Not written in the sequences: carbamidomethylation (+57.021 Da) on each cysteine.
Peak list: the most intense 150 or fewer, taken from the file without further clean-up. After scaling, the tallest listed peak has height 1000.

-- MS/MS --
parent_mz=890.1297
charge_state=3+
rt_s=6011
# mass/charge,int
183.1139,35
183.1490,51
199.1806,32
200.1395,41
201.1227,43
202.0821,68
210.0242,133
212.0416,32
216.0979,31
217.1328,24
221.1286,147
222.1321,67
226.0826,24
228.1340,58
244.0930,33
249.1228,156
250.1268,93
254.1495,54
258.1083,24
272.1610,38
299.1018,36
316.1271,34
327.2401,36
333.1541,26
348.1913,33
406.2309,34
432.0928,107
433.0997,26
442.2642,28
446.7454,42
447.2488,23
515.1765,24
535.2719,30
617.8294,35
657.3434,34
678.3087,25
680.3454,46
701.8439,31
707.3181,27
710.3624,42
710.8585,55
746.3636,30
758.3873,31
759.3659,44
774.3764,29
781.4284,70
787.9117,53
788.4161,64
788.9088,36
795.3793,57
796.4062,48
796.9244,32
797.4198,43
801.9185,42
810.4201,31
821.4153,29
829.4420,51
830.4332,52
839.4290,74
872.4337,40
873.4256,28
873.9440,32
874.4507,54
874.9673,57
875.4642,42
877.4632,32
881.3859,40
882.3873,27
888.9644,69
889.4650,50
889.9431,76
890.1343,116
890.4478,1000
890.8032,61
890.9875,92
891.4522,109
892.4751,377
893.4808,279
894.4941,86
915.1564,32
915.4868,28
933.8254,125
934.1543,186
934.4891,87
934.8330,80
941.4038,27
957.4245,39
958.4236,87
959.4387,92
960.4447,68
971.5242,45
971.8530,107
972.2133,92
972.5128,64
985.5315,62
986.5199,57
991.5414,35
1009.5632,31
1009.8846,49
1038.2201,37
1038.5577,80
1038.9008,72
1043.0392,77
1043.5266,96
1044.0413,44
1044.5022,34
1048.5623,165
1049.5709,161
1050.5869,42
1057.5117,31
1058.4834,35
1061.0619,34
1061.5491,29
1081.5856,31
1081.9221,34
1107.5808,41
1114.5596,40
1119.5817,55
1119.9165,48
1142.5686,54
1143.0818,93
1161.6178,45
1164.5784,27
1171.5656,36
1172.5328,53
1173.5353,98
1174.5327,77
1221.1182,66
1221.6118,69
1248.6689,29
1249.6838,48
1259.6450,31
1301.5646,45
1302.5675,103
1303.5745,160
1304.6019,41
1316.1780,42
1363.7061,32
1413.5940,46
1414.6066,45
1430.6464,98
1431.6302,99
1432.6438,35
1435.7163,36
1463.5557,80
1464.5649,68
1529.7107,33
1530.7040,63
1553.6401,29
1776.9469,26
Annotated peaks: {"892.4751": "y8", "893.4808": "y8 M+1", "1048.5623": "y10", "1049.5709": "y10 M+1", "890.1343": "precursor^3", "839.4290": "b16^2", "1221.6118": "y23^2 M+1", "1221.1182": "y23^2", "710.8585": "b13^2", "874.4507": "y8-18", "254.1495": "internal GVP", "830.4332": "b8", "201.1227": "y2-17", "446.7454": "y8^2", "801.9185": "b15-18^2", "200.1395": "y2-18", "327.2401": "b3", "1171.5656": "y22^2", "617.8294": "b11^2", "991.5414": "y9", "406.2309": "y4", "1363.7061": "y13", "701.8439": "b13-18^2", "535.2719": "y5", "1248.6689": "y12", "442.2642": "b4", "447.2488": "y8^2 M+1"}
Possible identities:
#1 KVVDN[Deamidated]TTAKEFADSLGVPFLETSAK | about even
#2 KVVDNTTAKEFADSLGVPFLETSAK at M+1 | less likely
Either deamidation, or the instrument picked a heavier isotope.

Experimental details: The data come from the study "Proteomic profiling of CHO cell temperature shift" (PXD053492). Organism of origin: Cricetulus griseus. The sample: strain: CHO-K1 (monoclonal antibody producing); material: cells; medium: SFM-II; treatment: 37 °C (no shift). Cleavage enzyme: trypsin. The spectra come from Orbitrap Eclipse, and fragmentation was by HCD.